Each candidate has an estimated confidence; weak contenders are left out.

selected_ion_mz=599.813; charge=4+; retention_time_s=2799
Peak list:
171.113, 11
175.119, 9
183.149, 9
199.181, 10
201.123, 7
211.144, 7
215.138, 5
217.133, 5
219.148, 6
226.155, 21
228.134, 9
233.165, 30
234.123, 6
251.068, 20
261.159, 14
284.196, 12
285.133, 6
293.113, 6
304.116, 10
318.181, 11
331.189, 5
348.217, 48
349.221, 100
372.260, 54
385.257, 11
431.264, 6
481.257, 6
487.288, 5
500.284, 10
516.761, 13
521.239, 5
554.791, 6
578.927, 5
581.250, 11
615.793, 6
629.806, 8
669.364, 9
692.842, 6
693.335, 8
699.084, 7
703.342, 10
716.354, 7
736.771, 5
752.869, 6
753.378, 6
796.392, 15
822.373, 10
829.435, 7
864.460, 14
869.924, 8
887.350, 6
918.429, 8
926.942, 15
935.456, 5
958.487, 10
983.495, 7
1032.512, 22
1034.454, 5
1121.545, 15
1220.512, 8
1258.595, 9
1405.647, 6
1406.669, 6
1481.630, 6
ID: LGLFLNFSVFHYEINDDPKK - firm, 99%
Mods: none
Share of listed intensity explained: 30%
Backbone bonds with an ion: 15 of 19
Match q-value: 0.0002
Assignments: y3 372.260, y4 487.288, y6 716.354, y7 829.435, y8 958.487, y9 1121.545, y10 1258.595, y10^2 629.806, y11 1405.647, y11^2 703.342, y12^2 752.869, y13^2 796.392, y14^2 869.924, y15^2 926.942, y16^2 983.495, b2 171.113, b3 284.196, b4 431.264, y15-NH3^2 918.429, internal GLF 318.181

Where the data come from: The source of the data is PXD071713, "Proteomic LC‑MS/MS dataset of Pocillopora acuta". Organism(s): Pocillopora acuta. Proteins were subjected to digestion with trypsin. Note that the data were acquired on Q Exactive HF with HCD fragmentation.